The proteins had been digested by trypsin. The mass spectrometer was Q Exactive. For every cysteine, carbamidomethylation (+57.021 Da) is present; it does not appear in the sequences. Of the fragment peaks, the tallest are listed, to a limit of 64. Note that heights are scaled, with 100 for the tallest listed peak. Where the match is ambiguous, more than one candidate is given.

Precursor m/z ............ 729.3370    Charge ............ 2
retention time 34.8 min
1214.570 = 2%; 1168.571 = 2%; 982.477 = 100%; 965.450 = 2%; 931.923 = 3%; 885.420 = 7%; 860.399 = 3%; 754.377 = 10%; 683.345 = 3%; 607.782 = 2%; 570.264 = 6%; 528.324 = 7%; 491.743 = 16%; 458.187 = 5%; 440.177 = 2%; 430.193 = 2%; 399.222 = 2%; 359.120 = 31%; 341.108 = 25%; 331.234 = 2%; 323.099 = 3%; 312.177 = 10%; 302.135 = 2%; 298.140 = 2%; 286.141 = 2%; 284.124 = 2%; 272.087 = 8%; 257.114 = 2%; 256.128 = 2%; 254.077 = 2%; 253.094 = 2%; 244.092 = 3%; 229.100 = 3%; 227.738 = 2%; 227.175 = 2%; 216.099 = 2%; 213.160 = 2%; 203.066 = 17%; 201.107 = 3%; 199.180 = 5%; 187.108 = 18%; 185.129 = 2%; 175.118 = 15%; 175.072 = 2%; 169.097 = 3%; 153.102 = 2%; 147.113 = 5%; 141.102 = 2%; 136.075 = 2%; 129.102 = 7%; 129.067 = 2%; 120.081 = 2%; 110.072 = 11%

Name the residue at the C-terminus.
That is arginine (R).

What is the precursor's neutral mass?
Take the m/z, subtract 1.00728, multiply what remains by 2, and you get 1456.659 Da.

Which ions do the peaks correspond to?
110.072: Imm-H
169.097: int(SV-H2O)
175.072: a2
175.118: y1
185.129: int(AI)
187.108: int(SV)
201.107: int(PM-CO)
203.066: b2
229.100: int(PM)
272.087: b3-H2O
312.177: y2
359.120: b4-H2O
458.187: b5-H2O
491.743: y8++
570.264: y4
683.345: y5
754.377: y6
885.420: y7
965.450: y8-NH3
982.477: y8
1168.571: y10

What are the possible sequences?
DSSSVPMAIEEHR
Certainty: 0.99
Lower-ranked matches: none close